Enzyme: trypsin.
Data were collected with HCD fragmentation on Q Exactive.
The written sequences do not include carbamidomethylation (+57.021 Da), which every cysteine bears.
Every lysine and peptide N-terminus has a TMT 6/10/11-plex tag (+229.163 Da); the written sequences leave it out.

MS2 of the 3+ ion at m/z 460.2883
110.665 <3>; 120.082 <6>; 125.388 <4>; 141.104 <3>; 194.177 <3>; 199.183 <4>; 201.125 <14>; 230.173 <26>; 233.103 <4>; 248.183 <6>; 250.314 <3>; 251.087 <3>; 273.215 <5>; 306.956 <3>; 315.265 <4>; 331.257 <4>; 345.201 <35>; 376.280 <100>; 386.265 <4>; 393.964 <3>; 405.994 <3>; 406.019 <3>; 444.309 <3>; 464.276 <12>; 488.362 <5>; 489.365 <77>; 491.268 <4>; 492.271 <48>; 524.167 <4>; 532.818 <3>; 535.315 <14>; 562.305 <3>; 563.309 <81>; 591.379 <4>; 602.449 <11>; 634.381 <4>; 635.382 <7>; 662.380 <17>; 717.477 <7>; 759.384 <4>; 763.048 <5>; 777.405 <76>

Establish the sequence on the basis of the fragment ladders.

Precursor (3+) at m/z 460.2883: neutral mass 1377.843 Da.

The y series is read from the C-terminus and starts from water plus a proton (19.018):
y1 376.280: +357.262 = K(+229.16)
y2 489.365: +113.085 = L/I
y3 602.449: +113.084 = L/I
y4 717.477: +115.028 = D
Spacing between the final y ion and MH+: 661.37 = unidentified residues

From the N-terminus, the b series, with one proton (1.007) as its origin:
b1 345.201: +344.194 = D with the terminal +229.16
b2 492.271: +147.070 = F
b3 563.309: +71.038 = A
b4 662.380: +99.071 = V
b5 777.405: +115.025 = D
MH+ minus water minus the last b ion: 583.43 = unidentified residues

DFAVDIIK is the matched peptide, and its calculated mass is 1377.827 Da. The masses do not tell L from I, so that choice is not read from the ladders.

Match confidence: 99%
Fragment assignments:
376.280 y1
563.309 b3
489.365 y2
777.405 b5
492.271 b2
345.201 b1
230.173 tag ion
662.380 b4
535.315 a3
464.276 a2
602.449 y3
717.477 y4
120.082 immonium F
634.381 a4